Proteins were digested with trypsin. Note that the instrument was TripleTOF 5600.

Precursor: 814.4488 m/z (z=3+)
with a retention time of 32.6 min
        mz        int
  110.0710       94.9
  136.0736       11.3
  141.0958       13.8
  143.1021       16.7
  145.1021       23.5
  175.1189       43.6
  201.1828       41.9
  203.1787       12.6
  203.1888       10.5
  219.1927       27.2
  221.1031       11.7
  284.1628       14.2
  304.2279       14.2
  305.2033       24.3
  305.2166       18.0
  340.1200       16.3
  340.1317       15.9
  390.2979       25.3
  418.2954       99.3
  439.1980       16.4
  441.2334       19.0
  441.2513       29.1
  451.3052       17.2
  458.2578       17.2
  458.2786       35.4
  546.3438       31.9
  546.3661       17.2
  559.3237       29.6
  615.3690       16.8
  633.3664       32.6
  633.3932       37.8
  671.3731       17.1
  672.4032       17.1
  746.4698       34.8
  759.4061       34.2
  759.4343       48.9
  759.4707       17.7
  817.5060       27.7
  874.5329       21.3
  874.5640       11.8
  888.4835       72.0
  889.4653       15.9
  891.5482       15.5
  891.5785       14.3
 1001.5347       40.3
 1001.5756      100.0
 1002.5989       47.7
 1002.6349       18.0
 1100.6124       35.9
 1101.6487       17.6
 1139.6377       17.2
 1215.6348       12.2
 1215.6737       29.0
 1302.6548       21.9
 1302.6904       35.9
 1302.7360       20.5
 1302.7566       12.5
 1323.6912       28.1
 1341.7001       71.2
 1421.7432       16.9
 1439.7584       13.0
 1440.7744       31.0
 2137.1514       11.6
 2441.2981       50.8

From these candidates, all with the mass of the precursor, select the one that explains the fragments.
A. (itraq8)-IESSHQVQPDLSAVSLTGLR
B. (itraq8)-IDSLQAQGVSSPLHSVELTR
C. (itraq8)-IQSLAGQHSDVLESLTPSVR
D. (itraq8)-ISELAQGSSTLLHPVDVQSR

Answer: C

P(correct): 99%
Peak identities:
175.1189: y1
458.2786: y4
559.3237: y5
672.4032: y6
759.4343: y7
888.4835: y8
1001.5756: y9
1100.6124: y10
1215.6737: y11
1302.6904: y12
1439.7584: y13
418.2954: b1
546.3661: b2
633.3932: b3
746.4698: b4
817.5060: b5
874.5329: b6
1002.5989: b7
1139.6377: b8
1341.7001: b10
1440.7744: b11
441.2513: y4-NH3
1421.7432: y13-H2O
615.3690: b3-H2O
1323.6912: b10-H2O
390.2979: a1
284.1628: int PSV
110.0710: imm(H)